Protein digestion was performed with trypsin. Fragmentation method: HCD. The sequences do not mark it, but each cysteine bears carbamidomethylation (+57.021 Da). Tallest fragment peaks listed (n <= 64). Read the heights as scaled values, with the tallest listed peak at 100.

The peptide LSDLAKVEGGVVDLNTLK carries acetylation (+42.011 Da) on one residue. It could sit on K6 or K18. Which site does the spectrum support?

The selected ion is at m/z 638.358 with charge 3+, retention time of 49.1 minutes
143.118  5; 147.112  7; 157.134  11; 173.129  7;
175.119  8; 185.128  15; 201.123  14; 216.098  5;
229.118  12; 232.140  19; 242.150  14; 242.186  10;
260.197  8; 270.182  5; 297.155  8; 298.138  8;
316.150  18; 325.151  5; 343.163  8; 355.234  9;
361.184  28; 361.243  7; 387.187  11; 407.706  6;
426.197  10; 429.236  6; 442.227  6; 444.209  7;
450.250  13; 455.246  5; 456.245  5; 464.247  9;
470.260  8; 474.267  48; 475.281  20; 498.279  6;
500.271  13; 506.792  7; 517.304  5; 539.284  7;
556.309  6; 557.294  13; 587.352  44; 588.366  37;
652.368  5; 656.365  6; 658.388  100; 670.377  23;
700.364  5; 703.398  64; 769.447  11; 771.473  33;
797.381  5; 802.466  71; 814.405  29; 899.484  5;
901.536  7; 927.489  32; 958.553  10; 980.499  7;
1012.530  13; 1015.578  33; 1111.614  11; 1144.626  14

The observation of y5 at 588.366, y6 at 703.398 and y7 at 802.466 is consistent with K6 and inconsistent with K18. K6 is the site: LSDLAK(ac)VEGGVVDLNTLK.

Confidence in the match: 90%
Peaks accounted for: K(ac) immonium = 143.118; y1 = 147.112; internal-LA-CO = 157.134; a2 = 173.129; internal-LA = 185.128; b2 = 201.123; internal-NT = 216.098; internal-DL = 229.118; internal-AK(ac) = 242.150; y2-H2O = 242.186; y2 = 260.197; internal-K(ac)V = 270.182; b3-H2O = 298.138; b3 = 316.150; internal-DLN = 343.163; internal-LAK(ac) = 355.234; y3 = 361.243; internal-SDLA = 387.187; b4 = 429.236; internal-VDLN = 442.227; internal-DLNT = 444.209; internal-K(ac)VEG = 456.245; internal-DLAK(ac) = 470.260; y4 = 475.281; b5 = 500.271; b11++ = 556.309; y5 = 588.366; b6-H2O = 652.368; b6 = 670.377; y6 = 703.398; b7 = 769.447; y7 = 802.466; y8 = 901.536; y9 = 958.553; b10 = 1012.530; y10 = 1015.578; y11 = 1144.626